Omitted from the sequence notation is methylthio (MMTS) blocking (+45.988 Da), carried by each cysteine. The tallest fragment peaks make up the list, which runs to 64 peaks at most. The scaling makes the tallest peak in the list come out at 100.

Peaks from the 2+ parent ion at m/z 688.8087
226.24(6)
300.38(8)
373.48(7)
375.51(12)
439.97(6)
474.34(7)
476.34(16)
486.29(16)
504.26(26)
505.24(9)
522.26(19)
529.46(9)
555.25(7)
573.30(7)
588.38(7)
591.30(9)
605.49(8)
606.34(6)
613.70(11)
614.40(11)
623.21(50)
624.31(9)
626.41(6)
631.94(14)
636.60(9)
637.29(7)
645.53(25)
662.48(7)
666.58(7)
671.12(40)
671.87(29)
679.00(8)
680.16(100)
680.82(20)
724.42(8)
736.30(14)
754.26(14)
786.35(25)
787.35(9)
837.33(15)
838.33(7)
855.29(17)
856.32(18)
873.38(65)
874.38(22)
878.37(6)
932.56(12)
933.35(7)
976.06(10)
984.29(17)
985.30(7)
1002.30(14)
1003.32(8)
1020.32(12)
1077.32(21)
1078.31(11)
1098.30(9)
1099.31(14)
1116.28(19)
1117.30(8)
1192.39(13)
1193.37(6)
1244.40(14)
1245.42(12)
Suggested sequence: SPDGFSYTFNKN
Confidence: 0.99
Modified residues: none | Calculated mass: 1375.6044 Da | Mass error: -1.2 ppm | Matched intensity: 67% | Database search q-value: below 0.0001
Assigned peaks: 680.16 [prec-H2O++], 873.38 [y7+], 623.21 [y5+], 504.26 [b5+ or y4-H2O+], 786.35 [y6+], 645.53 [y11++], 874.38 [y7+ isotope], 1077.32 [y9+], 522.26 [y4+], 1116.28 [b10+], 856.32 [y7-NH3+], 984.29 [b9-H2O+], 855.29 [b8+], 486.29 [b5-H2O+], 837.33 [b8-H2O+], 1002.30 [b9+], 736.30 [b7-H2O+], 1244.40 [b11+], 754.26 [b7+], 1099.31 [b10-NH3+], 1192.39 [y10+], 1020.32 [y8+], 1245.42 [b11+ isotope], 1078.31 [y9+ isotope], 1098.30 [b10-H2O+], 591.30 [b6+], 787.35 [y6+ isotope], 624.31 [y5+ isotope], 1003.32 [b9+ isotope], 1117.30 [b10+ isotope], 573.30 [b6-H2O+], 985.30 [b9-H2O+ isotope], 838.33 [b8-H2O+ isotope], 1193.37 [y10+ isotope]

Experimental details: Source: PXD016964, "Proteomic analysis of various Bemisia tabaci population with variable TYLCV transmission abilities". In terms of species, the sample is from Bemisia tabaci. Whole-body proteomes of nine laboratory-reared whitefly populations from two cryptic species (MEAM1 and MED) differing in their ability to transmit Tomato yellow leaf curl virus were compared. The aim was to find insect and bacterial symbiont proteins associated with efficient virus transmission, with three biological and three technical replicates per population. Recorded for this sample: material: whole adult insects; medium: cotton seedlings. Proteins were cut into peptides with trypsin. Instrument of acquisition: LTQ Orbitrap Velos. MS2 resolution: low (0.5 m/z tolerance).